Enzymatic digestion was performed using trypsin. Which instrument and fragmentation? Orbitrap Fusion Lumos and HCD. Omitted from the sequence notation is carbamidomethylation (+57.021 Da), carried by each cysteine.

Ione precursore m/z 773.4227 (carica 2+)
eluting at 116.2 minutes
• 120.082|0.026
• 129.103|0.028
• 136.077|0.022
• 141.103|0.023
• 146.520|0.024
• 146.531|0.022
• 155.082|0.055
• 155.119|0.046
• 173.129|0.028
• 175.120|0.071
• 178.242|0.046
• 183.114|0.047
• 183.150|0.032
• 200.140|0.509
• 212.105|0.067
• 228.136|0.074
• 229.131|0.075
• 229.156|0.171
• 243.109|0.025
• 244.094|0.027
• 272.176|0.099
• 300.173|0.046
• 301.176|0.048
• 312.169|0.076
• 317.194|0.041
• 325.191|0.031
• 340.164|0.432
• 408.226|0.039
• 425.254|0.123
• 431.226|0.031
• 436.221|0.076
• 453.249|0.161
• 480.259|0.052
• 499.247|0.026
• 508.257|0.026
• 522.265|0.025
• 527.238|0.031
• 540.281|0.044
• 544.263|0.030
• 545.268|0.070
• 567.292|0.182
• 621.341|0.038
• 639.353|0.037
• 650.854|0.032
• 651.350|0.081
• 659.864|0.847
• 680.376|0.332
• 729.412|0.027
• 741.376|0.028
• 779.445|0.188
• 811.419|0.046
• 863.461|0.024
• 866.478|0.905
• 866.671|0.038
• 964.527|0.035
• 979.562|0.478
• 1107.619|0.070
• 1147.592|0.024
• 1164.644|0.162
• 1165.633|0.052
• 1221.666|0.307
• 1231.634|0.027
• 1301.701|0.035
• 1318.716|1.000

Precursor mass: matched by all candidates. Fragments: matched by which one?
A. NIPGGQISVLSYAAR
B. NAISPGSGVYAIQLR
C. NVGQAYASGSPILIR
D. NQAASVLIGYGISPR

NIPGGQISVLSYAAR, listed as A.

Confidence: 0.99
Matched peaks:
mz,ion
1318.716,y13
866.478,b9
659.864,y13(2+)
200.140,a2
979.562,b10
340.164,int(PGGQ)
680.376,b7
1221.666,y12
779.445,y7
567.292,b6
1164.644,y11
453.249,int(PGGQI)
651.350,y13-NH3(2+)
229.131,y2-NH3
228.136,b2
175.120,y1
1107.619,y10
212.105,int(PGG)
155.082,int(PG)
480.259,y4
540.281,int(PGGQIS)
317.194,y3
1301.701,y13-NH3
650.854,y13-H2O(2+)
325.191,b3
243.109,int(GGQ)
136.077,imm Y